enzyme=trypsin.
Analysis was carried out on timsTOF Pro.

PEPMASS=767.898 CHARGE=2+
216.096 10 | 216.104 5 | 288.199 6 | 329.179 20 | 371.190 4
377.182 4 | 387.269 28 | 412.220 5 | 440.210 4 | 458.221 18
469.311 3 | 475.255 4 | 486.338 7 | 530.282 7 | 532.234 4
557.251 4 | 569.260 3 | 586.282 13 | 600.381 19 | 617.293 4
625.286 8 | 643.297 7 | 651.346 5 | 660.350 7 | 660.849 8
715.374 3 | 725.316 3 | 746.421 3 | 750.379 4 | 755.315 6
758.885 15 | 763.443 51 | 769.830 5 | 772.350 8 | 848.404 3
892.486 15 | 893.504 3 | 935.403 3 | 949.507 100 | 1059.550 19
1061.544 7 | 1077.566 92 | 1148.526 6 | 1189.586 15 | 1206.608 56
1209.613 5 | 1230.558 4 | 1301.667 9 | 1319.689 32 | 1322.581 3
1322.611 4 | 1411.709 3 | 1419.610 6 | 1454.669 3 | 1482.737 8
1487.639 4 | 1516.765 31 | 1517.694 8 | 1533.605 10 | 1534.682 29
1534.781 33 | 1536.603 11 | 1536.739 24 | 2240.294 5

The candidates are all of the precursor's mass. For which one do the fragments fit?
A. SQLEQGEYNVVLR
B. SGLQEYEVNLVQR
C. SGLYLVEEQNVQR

A
Matched b and y ion counts: 20 for A, 0 for B and 0 for C.

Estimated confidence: 99%
Explained peaks: {"216.096": "b_2", "288.199": "y_2", "329.179": "b_3", "371.190": "int(QLE)", "377.182": "int(YNV)", "387.269": "y_3", "440.210": "b_4-18", "458.221": "b_4", "469.311": "y_4-17", "475.255": "y_8^2+", "486.338": "y_4", "530.282": "y_9-18^2+", "569.260": "b_5-17", "586.282": "b_5", "600.381": "y_5", "625.286": "b_6-18", "643.297": "b_6", "651.346": "y_11-18^2+", "660.350": "y_11^2+", "660.849": "y_11^2+ isotope", "715.374": "y_12-18^2+", "746.421": "y_6-17", "755.315": "b_7-17", "758.885": "parent-18^2+", "763.443": "y_6", "772.350": "b_7", "892.486": "y_7", "935.403": "b_8", "949.507": "y_8", "1059.550": "y_9-18", "1077.566": "y_9", "1148.526": "b_10", "1189.586": "y_10-17", "1206.608": "y_10", "1230.558": "b_11-17", "1301.667": "y_11-18", "1319.689": "y_11", "1534.781": "parent"}